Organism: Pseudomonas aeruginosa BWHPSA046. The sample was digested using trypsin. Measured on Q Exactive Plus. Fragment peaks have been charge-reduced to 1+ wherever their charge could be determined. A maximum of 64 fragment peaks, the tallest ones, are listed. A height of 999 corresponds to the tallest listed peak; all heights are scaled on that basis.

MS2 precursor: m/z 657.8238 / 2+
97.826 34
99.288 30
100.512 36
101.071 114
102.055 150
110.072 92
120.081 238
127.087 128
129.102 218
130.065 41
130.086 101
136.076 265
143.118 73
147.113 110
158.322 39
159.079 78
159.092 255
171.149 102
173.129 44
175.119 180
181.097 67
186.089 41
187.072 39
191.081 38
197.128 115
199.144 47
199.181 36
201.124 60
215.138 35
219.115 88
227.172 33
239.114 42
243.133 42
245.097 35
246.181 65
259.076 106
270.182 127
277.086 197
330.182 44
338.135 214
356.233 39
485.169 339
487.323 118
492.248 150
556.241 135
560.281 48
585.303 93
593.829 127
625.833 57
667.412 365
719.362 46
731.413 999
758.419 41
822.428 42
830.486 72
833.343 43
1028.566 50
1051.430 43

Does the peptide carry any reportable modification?
Yes; cyclisation to pyroglutamate on the N-terminus, oxidation on M4 and oxidation on M7.

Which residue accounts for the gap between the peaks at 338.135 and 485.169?
The difference is 147.034, which corresponds to methionine (M) with oxidation, residue mass 147.035.

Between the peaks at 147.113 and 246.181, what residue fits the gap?
gap=99.068; residue=valine (V); residue mass=99.068

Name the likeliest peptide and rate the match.
(pyro)-QPEM(ox)VPM(ox)LQVK
Probability correct: 0.99

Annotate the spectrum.
y1	147.113
y2	246.181
y4	487.323
y6	731.413
y7	830.486
b3	338.135
b4	485.169
y1-H2O	129.102
y1-NH3	130.086
y6-CH4SO	667.412
b2-H2O	191.081
a2	181.097
internal PM(ox)LQV	585.303
Q immonium	101.071
E immonium	102.055

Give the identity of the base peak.
For m/z 731.413, the assignment is y6: the last 6 residues (PMLQVK), charge 1+.

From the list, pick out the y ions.
y1, y2, y4, y6 and y7.

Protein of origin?
ATP synthase subunit c (atpE, Q9HT15), residues 41 to 51.

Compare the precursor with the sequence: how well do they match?
The error is -2.2 ppm, given a calculated m/z of 657.8252.